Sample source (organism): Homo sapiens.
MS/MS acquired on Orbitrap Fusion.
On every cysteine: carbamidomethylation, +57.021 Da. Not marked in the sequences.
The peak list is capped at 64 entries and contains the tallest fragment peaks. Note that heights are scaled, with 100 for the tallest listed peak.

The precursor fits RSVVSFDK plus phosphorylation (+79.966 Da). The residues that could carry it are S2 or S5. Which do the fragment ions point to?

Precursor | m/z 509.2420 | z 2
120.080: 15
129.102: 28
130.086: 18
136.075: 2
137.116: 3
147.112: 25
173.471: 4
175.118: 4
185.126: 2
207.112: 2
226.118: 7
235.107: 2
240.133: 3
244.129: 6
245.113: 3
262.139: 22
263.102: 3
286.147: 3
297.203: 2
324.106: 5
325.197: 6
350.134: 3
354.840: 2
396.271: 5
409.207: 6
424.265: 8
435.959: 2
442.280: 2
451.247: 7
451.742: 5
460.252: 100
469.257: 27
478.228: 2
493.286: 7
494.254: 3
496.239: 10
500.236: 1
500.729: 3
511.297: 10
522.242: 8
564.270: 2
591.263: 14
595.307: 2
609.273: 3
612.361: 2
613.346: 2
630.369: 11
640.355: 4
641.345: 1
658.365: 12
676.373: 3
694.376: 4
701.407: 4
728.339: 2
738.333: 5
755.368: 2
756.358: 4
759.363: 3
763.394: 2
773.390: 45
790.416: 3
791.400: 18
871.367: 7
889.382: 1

Modification at S2 explains b2 at 324.106, y4 at 496.239 and b4 at 522.242; modification at S5 does not. S2 carries the modification: RS[Phospho]VVSFDK.

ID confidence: 99%
Annotation: 120.080 (immonium F), 129.102 (y1-H2O), 130.086 (y1-NH3), 147.112 (y1), 207.112 (internal SF-CO), 235.107 (internal SF), 244.129 (y2-H2O), 245.113 (y2-NH3), 262.139 (y2), 263.102 (internal FD), 324.106 (b2), 325.197 (b3-H3PO4), 350.134 (internal SFD), 409.207 (y3), 424.265 (b4-H3PO4), 460.252 (precursor-H3PO4++), 478.228 (y4-H2O), 494.254 (a4), 496.239 (y4), 500.236 (precursor-H2O++), 500.729 (precursor-NH3++), 511.297 (b5-H3PO4), 522.242 (b4), 591.263 (b5-H2O), 595.307 (y5), 609.273 (b5), 658.365 (b6-H3PO4), 694.376 (y6), 738.333 (b6-H2O), 763.394 (y7-H3PO4), 773.390 (b7-H3PO4), 871.367 (b7)